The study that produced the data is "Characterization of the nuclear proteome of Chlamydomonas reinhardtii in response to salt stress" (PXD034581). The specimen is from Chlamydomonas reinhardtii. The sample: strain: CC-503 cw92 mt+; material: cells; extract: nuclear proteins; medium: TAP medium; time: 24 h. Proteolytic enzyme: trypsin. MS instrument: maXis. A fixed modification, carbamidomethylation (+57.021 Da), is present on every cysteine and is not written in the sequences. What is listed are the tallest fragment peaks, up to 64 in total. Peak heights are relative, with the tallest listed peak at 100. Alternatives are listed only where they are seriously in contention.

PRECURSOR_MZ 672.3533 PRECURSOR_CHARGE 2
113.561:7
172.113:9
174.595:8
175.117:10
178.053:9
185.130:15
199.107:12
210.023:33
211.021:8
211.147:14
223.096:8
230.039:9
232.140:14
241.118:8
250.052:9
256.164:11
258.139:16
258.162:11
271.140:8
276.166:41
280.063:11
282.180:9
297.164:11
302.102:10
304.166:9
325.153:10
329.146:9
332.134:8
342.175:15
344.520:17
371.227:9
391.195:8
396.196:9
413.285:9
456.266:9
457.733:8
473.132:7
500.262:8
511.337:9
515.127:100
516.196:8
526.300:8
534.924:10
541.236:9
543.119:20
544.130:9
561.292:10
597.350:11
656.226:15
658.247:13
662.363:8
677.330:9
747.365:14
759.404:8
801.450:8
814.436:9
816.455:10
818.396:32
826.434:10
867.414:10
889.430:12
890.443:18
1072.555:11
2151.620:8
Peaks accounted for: y1 +R at 175.117, y2 +T at 276.166, y3 +D at 391.195, y5 +AV at 561.292, y7 +AD at 747.365, y8 +A at 818.396, y9 +A at 889.430, b2 +LA at 185.130, b3 +A at 256.164, b6 +AQA at 526.300
Putative peptide: LAAAQAAADAVDTR
Match probability: 0.90
Modified residues: none; Bond coverage: 9 of 13; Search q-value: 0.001; Source protein: Uncharacterized protein (CHLRE_03g177950v5, A0A2K3DXJ4); Order not shown by the fragments: L1-A2, A4-Q5, A8-D9, A10-V11